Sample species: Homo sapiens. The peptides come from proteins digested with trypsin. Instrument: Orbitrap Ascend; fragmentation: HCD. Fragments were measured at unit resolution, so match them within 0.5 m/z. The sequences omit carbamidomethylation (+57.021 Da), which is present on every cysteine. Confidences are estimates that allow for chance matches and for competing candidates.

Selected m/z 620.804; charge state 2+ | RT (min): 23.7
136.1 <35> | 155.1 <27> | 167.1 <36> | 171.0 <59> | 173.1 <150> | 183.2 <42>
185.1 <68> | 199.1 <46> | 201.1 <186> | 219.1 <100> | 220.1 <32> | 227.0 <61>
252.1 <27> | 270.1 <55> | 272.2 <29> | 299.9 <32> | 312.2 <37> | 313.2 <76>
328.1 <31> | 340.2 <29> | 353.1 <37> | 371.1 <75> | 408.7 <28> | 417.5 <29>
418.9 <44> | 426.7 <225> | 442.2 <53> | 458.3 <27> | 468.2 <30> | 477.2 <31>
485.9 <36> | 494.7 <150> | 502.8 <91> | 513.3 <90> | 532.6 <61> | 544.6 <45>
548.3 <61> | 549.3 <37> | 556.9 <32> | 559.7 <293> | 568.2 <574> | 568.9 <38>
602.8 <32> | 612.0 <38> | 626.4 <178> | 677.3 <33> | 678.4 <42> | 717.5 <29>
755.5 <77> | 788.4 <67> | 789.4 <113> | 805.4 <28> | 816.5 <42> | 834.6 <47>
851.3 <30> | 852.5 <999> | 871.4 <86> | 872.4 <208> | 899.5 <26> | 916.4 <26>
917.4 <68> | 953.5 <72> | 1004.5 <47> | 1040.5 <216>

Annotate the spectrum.
185.1 y1, 313.2 y2, 442.2 y3, 513.3 y4, 626.4 y5, 755.5 y6, 852.5 y7, 426.7 y7(2+), 953.5 y8, 1040.5 y9, 201.1 b2, 183.2 b2-H2O, 270.1 b3-H2O, 371.1 b4-H2O, 173.1 a2

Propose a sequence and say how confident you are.
AESTPEIAEQR[Label:13C(6)15N(4)] [confident, 99%]

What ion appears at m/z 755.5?
At m/z 755.5: y6, corresponding to the last 6 residues (EIAEQR), charge 1+.

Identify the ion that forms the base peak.
The peak at m/z 852.5 comes from y7, that is, the last 7 residues (PEIAEQR), charge 1+.